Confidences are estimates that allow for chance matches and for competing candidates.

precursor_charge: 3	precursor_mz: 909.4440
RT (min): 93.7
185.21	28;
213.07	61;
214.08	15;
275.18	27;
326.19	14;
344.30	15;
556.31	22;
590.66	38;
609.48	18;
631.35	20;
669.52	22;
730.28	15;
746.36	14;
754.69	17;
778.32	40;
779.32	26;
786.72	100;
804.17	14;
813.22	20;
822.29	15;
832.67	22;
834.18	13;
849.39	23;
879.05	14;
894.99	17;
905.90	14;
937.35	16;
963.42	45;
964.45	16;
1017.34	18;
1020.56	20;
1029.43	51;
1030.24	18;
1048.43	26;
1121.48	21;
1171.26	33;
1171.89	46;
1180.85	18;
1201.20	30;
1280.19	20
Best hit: VIIPVFPGTNC[Carbamidomethyl]EYDSANAFEQVGAK
Conf.: 90%
Theoretical neutral mass: 2725.3058 Da | Share of listed intensity explained: 44% | Backbone bonds with an ion: 10 of 24 | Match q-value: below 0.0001 | Source protein: Phosphoribosylamine--glycine ligase (purD, D6GSD6) | Organism: Filifactor alocis | Observed mass: 2725.310 Da | Order taken from the database: V1-I2, P4-F6, P7-Y13, S15-A16, E20-V22, G23-K25
Labelled peaks:
- 213.07: b2
- 275.18: y3
- 326.19: b3
- 631.35: y6
- 669.52: b6
- 746.36: b13++
- 778.32: y7
- 779.32: y7 isotope
- 849.39: y8
- 963.42: y9
- 964.45: y9 isotope
- 1020.56: b10-H2O or y19-H2O++
- 1029.43: y19++
- 1048.43: b19++
- 1121.48: y11
- 1201.20: y22++

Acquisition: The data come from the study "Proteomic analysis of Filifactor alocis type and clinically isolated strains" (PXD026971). Taxon: Filifactor alocis. Recorded for this sample: material: cells; medium: fastidious anaerobe agar; time: 3 days; extract: tryptic digest (PreOmics iST). The enzyme used for digestion was trypsin. These are HCD spectra acquired on Orbitrap Fusion. Fragment tolerance: 0.5 m/z.